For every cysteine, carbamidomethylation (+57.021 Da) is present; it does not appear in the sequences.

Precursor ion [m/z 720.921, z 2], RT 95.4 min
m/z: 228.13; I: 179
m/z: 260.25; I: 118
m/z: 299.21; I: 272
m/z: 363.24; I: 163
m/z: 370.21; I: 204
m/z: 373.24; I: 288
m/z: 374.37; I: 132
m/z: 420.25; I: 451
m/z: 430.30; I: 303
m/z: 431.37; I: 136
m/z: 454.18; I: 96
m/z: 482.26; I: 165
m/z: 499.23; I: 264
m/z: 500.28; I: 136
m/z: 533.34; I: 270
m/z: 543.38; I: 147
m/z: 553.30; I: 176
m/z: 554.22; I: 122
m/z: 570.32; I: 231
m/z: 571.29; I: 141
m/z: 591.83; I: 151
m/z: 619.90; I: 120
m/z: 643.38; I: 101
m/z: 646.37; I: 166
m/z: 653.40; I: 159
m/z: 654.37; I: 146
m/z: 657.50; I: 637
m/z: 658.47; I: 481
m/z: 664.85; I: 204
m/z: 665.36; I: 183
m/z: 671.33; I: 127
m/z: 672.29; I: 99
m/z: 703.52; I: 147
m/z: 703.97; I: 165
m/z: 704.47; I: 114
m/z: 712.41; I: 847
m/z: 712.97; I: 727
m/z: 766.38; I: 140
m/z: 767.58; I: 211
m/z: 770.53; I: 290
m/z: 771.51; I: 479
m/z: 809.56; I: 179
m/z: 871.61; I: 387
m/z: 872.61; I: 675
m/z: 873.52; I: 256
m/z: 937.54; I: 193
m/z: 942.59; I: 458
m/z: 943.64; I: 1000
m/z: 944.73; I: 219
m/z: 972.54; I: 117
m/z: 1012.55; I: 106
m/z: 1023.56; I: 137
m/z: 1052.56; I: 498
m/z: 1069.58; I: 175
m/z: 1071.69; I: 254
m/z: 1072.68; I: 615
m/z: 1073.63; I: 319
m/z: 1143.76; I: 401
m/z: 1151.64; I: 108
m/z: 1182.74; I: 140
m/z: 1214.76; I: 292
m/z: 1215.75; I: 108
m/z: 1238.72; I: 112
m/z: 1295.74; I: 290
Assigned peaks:
- 228.13: b2
- 260.25: y2
- 299.21: b3
- 370.21: b4
- 373.24: y3
- 430.30: y4
- 482.26: b5-NH3
- 499.23: b5
- 543.38: y5
- 553.30: b6-NH3
- 570.32: b6
- 643.38: a7
- 653.40: b7-H2O
- 657.50: y6
- 671.33: b7
- 712.41: precursor-H2O²⁺
- 766.38: b8-H2O
- 770.53: y7
- 871.61: y8
- 942.59: y9
- 1071.69: y10
Candidate sequences:
* LNAAEATINLGLIK | 0.99
Modified residues: none
Molecular formula: C64H113N17O20
Explained intensity: 34%
Bonds covered: 11 of 13
From protein: Fibronectin type-III domain-containing protein (AB1Y20_005162, A0AB34J5E3)
Protein positions: 564-577

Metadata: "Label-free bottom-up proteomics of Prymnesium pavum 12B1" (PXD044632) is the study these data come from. The sample originates from Prymnesium parvum. Recorded for this sample: strain: 12B1; material: lyophilized cell pellet; extract: tryptic peptides (urea/SDS lysate). The digest was prepared with trypsin. The measurements used Orbitrap Fusion as the mass spectrometer and CID for fragmentation. Fragment masses are of low resolution, good to about 0.5 m/z.